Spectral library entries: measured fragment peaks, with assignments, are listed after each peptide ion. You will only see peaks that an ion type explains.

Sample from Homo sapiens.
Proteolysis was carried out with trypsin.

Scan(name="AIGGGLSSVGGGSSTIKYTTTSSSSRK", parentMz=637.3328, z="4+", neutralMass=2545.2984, masses=[185.128, 259.102, 285.155, 326.175, 356.190, 564.307, 602.301, 623.320, 635.330, 635.661, 651.338, 752.385, 773.902, 817.415, 845.938, 846.432, 853.433, 874.442, 893.948, 894.447, 902.952, 952.485, 954.482, 996.005, 1039.520, 1117.539, 1245.649], heights=[20, 4, 10, 4, 6, 8, 9, 4, 5, 6, 15, 11, 7, 6, 6, 7, 13, 17, 9, 11, 100, 24, 13, 30, 34, 19, 10], label=["b2", "int GGGS", "y8^3", "y6^2", "b5", "y5", "y18^3", "y11^2", "y19^3", "y19^3 isotope", "y6", "y7", "y14^2", "y15^2", "y16^2", "y16^2 isotope", "y8", "y17^2", "y18-H2O^2", "y18-NH3^2", "y18^2", "y19^2", "y9", "y20^2", "y21^2", "y10", "y11"])
Certainty: secure, 99%